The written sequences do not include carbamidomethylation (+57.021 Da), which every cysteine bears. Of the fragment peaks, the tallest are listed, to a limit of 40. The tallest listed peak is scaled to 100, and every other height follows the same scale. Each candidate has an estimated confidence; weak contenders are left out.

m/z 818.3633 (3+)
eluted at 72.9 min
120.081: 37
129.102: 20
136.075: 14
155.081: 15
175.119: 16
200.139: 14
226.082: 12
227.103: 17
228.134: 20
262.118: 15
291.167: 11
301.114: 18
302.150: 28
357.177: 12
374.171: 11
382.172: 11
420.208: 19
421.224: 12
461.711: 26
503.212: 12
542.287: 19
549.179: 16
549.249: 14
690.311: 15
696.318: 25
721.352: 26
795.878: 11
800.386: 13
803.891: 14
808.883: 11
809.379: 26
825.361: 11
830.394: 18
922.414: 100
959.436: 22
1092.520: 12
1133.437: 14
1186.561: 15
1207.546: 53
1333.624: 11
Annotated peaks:
291.167 → y3
420.208 → y4
549.249 → y5
696.318 → y6
825.361 → y7
922.414 → y8
461.711 → y8^2
1092.520 → y10
1207.546 → y11
301.114 → b3
1133.437 → b10
129.102 → y1-H2O
226.082 → b2-H2O
382.172 → b4-H2O
227.103 → int. PE
357.177 → int. LDQ
374.171 → int. PEF
503.212 → int. PEFE
549.179 → int. CCLD
120.081 → F immonium
Proposed peptide: ENGVCCLDQGIN(deam)GLPEFEEGSK
ID confidence: very likely
PTMs: deamidation on N12
Molecular formula: C101H157N27O40S2
Mass error: +6.4 ppm
Explained intensity: 57%
Bond coverage: 10 of 21
Source protein: Aldehyde oxidase (AOX1, Q06278)
Position in protein: 175-196
Precursor neutral mass: 2452.068 Da
Residues whose order the peaks leave open: E1-G3, V4-G10, G13-L14, G20-K22

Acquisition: Origin (species): Homo sapiens. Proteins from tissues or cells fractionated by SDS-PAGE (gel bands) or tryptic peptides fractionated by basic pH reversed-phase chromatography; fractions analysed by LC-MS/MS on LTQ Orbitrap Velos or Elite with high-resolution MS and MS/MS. Recorded for this sample: clinical group: histologically normal; time: adult; material: gallbladder; extract: basic reversed-phase peptide fractionation; method: basic reversed-phase fractionation, LTQ Orbitrap Elite; fraction: 23. Digestion of the proteins employed trypsin. The peptide ions were fragmented by HCD.